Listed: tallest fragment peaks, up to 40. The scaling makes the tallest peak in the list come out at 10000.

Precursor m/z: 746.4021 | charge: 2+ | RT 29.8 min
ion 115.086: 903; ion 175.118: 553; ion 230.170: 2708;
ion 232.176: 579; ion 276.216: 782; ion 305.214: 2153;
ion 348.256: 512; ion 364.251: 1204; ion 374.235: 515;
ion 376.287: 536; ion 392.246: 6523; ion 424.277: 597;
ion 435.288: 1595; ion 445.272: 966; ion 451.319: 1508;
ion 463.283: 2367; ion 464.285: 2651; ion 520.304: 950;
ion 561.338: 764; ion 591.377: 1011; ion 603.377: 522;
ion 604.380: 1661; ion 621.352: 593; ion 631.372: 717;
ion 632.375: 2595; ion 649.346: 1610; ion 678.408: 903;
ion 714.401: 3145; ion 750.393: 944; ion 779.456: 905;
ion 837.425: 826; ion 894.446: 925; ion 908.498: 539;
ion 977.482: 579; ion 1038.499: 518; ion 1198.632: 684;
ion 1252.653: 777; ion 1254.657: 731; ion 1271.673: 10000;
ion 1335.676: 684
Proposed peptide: [+304.2071]-SQETSGM[+15.9949]K[+304.2071]
Estimated confidence: 0.99
Elemental formula: C49[13C]14H108N12[15N]4O22S
Calculated monoisotopic mass: 1490.7896 Da
Backbone bonds with an ion: 7 of 7
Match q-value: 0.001
Protein: Utrophin (Utrn, E9Q6R7)
Residues: 721-728
Species: Mus musculus
What each peak is: cleaved tag at 305.21, a_1+ at 364.25, b_1+ at 392.25, y_1+ at 451.32, b_2+ at 520.30, y_3-CH4SO+ at 591.38, a_3+ at 621.35, b_3+ at 649.35, y_4-CH4SO+ at 678.41, p-CH4SO++ at 714.40, b_4+ at 750.39, y_5-CH4SO+ at 779.46, b_5+ at 837.43, b_6+ at 894.45, y_6-CH4SO+ at 908.50, b_7-CH4SO+ at 977.48

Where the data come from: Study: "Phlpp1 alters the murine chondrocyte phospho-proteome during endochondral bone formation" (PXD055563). The sample under study is from Mus musculus. Sample details: material: chondrocytes; extract: total protein (unenriched); fraction: 11. The digesting enzyme was trypsin. The instrument was Orbitrap Fusion Lumos.